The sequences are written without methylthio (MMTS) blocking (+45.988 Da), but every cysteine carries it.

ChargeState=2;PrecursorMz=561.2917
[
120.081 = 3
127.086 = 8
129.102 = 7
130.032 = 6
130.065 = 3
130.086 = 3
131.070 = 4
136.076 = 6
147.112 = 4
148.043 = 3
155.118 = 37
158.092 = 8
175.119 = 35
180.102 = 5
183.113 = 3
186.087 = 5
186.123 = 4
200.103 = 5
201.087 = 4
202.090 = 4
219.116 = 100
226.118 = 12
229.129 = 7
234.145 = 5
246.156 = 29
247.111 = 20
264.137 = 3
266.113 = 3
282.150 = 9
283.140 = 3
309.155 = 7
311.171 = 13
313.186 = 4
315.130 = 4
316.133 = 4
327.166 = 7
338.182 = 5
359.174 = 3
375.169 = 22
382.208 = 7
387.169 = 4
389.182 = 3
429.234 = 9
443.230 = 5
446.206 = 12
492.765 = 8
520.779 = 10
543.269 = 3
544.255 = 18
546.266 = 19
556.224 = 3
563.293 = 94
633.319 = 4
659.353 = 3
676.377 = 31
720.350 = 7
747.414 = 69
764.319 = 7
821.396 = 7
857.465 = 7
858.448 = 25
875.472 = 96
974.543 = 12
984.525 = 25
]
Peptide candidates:
1) M(ox)VQALPQYR (0.99)
Mods: oxidation on M1
Measured neutral mass: 1120.569 Da
Order not fixed by the main ion series: P6-Q7
Peaks accounted for: 219.116 -> a2; 875.472 -> y7; 563.293 -> y4; 747.414 -> y6; 175.119 -> y1; 676.377 -> y5; 858.448 -> y7-NH3; 375.169 -> b3; 247.111 -> b2; 546.266 -> y4-NH3; 311.171 -> b3-CH4SO; 446.206 -> b4; 974.543 -> y8; 226.118 -> internal PQ; 282.150 -> y4++; 158.092 -> y1-NH3; 382.208 -> b4-CH4SO; 136.076 -> imm Y; 200.103 -> internal QA; 338.182 -> y2; 313.186 -> internal QAL; 659.353 -> y5-NH3; 389.182 -> internal PQY; 183.113 -> b2-CH4SO

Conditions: In terms of species, the sample is from Marchantia polymorpha. Cleaved with trypsin. Tandem mass spectra were obtained on Orbitrap Exploris 480 by means of HCD fragmentation.